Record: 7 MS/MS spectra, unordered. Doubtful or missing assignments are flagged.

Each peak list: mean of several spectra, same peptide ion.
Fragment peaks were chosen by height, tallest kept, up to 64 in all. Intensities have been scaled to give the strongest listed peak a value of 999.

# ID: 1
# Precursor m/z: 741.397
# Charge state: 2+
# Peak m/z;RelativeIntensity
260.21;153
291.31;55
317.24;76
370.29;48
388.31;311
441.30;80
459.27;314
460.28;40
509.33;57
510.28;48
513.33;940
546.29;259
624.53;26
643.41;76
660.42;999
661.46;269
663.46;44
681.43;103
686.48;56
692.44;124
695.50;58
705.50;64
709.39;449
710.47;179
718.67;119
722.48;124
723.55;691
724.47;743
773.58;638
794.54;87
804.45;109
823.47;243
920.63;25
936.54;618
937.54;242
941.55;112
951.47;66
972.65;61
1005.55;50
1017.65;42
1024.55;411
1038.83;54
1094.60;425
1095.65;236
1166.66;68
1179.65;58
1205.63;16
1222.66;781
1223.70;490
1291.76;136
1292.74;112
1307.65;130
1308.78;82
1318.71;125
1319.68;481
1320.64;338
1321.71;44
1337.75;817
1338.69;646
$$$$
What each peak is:
ion	m/z
y4	513.33
y5 +F	660.42
y6 +I	773.58
y7 +Y	936.54
y9 +AS	1094.60
y11 +GA	1222.66
b1 +(+144.10)-N(+0.98)	260.21
b2 +G	317.24
b3 +A	388.31
b4 +A	459.27
b5 +S	546.29
b6 +Y	709.39
b10	1179.65
b11 +Q	1307.65
y5-NH3	643.41
y8-H2O	1005.55
y11-NH3	1205.63
b3-H2O	370.29
b4-H2O	441.30
b7-H2O	804.45
b8-H2O	951.47
a8	941.55
b4 iso1	460.28
y5 iso1	661.46
b6 iso1	710.47
y7 iso1	937.54
y9 iso1	1095.65
y11 iso1	1223.70
b11 iso1	1308.78
Shortlist:
1. (+144.10)-N(+0.98)GAASYIFPLQR (confidence 99%)
Molecular formula: C65[13C]3H104N17[15N]O19
Matched intensity: 58%

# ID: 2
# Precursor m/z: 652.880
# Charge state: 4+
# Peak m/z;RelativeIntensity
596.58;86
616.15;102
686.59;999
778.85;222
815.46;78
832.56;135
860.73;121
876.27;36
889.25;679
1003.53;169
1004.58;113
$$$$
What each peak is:
ion	m/z
y11^2	686.59
y14^2 +NPH	860.73
y15^2 +G	889.25
b6	832.56
b8 +GN	1003.53
b6-NH3	815.46
b8 iso1	1004.58
Shortlist:
1. (+144.10)-IIFTNVGNPHALGQK(+144.10)PLTFPR (confidence 60%)
2. something unlisted (confidence 40%)

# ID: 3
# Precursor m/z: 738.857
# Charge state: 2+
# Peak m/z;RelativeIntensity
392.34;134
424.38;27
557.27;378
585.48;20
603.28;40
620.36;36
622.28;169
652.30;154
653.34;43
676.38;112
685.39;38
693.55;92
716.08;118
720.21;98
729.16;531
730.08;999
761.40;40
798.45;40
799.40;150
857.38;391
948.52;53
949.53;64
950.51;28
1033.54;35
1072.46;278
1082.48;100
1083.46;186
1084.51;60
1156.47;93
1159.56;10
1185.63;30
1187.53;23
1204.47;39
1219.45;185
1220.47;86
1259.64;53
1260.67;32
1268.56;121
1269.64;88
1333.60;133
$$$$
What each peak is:
ion	m/z
y4	652.30
y5 +F	799.40
y8 +TDG	1072.46
y9 +M(+15.99)	1219.45
b4-H2O	603.28
precursor-H2O^2	730.08
y4 iso1	653.34
y9 iso1	1220.47
Shortlist:
1. (+144.10)-LM(+15.99)TDGFNSC(+57.02)K(+144.10) (confidence 90%)
Molecular formula: C56[13C]6H101N15[15N]2O20S2
Matched intensity: 36%

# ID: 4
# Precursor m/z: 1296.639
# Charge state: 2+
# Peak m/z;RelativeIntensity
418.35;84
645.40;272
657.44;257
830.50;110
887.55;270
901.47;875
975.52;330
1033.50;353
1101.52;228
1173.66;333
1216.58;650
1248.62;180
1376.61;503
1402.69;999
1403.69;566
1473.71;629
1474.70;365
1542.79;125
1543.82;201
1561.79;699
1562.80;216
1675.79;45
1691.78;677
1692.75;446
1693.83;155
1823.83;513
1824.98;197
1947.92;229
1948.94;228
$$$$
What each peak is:
ion	m/z
y5	645.40
y7 +NA	830.50
y8 +G	887.55
y11 +LES	1216.58
y13 +GE	1402.69
y14 +A	1473.71
y16 +MS	1691.78
b5	657.44
b7 +IM	901.47
b12	1376.61
b18	1947.92
y15-H2O	1542.79
y15-NH3	1543.82
b9-H2O	1101.52
a3	418.35
y13 iso1	1403.69
y14 iso1	1474.70
y16 iso1	1692.75
b18 iso1	1948.94
Shortlist:
1. (+144.10)-MGINPIMMSAGELESGNAGEPAK(+144.10) (confidence 90%)
Molecular formula: C103[13C]6H182N28[15N]2O36S3
Matched intensity: 72%

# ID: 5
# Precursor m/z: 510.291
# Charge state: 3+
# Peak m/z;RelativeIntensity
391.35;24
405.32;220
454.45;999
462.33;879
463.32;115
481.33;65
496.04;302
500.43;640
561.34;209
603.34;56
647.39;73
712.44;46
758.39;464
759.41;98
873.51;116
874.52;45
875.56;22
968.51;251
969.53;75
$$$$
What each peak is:
ion	m/z
y2 +NK(+144.10)	405.32
y3 +G	462.33
y4 +V	561.34
y8^2	500.43
b6	758.39
b8 +PL	968.51
y3 iso1	463.32
b6 iso1	759.41
b8 iso1	969.53
Shortlist:
1. (+144.10)-AQADDLPLVGNK(+144.10) (confidence 90%)
Molecular formula: C61[13C]6H113N17[15N]2O21
Matched intensity: 63%

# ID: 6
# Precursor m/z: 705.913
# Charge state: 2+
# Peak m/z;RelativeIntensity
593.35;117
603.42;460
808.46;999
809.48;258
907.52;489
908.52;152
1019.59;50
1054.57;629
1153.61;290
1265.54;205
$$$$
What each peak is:
ion	m/z
y4	593.35
y6 +TN	808.46
y7 +V	907.52
y8 +F	1054.57
y9 +V	1153.61
b4	603.42
b8	1019.59
y6 iso1	809.48
y7 iso1	908.52
Shortlist:
1. (+144.10)-LVFVTNNSTK(+144.10) (confidence 99%)
Molecular formula: C58[13C]6H107N15[15N]2O18
Matched intensity: 94%

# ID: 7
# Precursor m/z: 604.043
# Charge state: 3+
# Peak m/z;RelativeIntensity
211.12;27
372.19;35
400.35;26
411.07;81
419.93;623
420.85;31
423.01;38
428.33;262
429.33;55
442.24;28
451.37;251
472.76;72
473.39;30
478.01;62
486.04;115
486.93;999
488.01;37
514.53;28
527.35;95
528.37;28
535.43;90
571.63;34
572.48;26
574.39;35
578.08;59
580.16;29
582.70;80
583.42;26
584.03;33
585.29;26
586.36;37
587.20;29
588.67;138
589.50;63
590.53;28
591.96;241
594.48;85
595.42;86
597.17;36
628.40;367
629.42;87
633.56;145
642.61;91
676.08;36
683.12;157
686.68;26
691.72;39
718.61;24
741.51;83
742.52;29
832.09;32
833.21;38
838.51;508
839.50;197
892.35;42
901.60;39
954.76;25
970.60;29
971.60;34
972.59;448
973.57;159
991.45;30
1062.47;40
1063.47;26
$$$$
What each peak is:
ion	m/z
y4	428.33
y5 +V	527.35
y6 +T	628.40
y7 +I	741.51
y8 +P	838.51
y8^2	419.93
b6	901.60
b6^2	451.37
b7 +A	972.59
b7^2	486.93
b8^2 +P	535.43
b9^2 +I	591.96
b10^2 +T	642.61
b10-H2O^2	633.56
b11-H2O^2	683.12
y4 iso1	429.33
y5 iso1	528.37
y7 iso1	742.52
y8 iso1	839.50
b7 iso1	973.57
Shortlist:
1. (+144.10)-K(+144.10)VLNTGAPITVPVGR (confidence 99%)
Molecular formula: C76[13C]6H144N22[15N]2O21
Matched intensity: 71%

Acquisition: Sampled organism(s): Arabidopsis thaliana. Fragmentation: CID. Low-resolution MS/MS; allow 0.5 m/z on fragment masses.